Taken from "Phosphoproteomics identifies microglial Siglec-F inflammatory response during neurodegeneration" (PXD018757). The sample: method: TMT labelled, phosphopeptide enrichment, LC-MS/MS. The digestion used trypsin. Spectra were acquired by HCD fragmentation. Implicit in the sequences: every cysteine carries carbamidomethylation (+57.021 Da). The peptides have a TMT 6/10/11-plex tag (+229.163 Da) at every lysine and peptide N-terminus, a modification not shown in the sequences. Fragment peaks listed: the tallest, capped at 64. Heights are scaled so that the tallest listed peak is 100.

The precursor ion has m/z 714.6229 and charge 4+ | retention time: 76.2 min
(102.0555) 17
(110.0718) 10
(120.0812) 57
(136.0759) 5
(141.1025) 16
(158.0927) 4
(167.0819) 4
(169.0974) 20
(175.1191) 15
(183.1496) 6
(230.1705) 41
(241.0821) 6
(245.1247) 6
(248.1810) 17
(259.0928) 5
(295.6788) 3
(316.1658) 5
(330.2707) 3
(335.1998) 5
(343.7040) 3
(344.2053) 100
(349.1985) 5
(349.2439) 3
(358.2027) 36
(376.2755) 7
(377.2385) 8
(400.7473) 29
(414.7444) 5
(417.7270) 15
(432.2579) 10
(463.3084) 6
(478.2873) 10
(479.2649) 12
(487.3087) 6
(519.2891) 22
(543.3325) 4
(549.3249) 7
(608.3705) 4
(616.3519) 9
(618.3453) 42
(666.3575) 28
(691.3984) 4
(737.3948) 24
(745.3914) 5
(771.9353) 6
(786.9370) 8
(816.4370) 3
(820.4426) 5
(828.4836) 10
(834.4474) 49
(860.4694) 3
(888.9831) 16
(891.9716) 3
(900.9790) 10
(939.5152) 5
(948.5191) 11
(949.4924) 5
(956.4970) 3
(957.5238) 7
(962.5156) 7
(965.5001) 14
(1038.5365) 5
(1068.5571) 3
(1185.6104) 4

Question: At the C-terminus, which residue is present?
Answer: Arginine, i.e. R.

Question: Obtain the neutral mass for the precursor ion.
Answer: Using (m/z − 1.00728) × 4, the mass is 2854.462 Da.

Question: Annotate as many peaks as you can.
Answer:
175.1191 → y1
432.2579 → y4
519.2891 → y5
666.3575 → y6
737.3948 → y7
834.4474 → y8
417.7270 → y8^2+
1038.5365 → y10
1185.6104 → y11
771.9353 → y12^2+
900.9790 → y14^2+
965.5001 → y15^2+
377.2385 → b1
478.2873 → b2
549.3249 → b3
158.0927 → y1-NH3
245.1247 → y2-NH3
816.4370 → y8-H2O
891.9716 → y14-H2O^2+
956.4970 → y15-H2O^2+
618.3453 → b4-H3PO4
828.4836 → b6-H3PO4
957.5238 → b7-H3PO4
786.9370 → b10-H3PO4^2+
860.4694 → b11-H3PO4^2+
888.9831 → b12-H3PO4^2+
962.5156 → b13-H3PO4^2+
349.2439 → a1
141.1025 → internal-PA-CO
169.0974 → internal-PA
241.0821 → internal-EE-H2O
259.0928 → internal-EE
316.1658 → internal-FPA
487.3087 → internal-EK
616.3519 → internal-EEK
691.3984 → internal-EKFG
745.3914 → internal-EEEK
102.0555 → imm(E)
120.0812 → imm(F)
230.1705 → tag ion

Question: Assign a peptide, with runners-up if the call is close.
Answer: FTAS[+79.9663]PLEEEKFGFPAFSGISR, 99%

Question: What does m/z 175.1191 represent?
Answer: The m/z 175.1191 peak is y1, meaning the last residue (R), charge 1+.

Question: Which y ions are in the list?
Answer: y1, y4, y5, y6, y7, y8, y10, y11, y12, y14 and y15.

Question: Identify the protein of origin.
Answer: Biliverdin reductase A (Blvra, Q9CY64), residues 151 to 171.

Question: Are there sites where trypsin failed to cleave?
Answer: The missed-cleavage count is 1, with no cut after K10.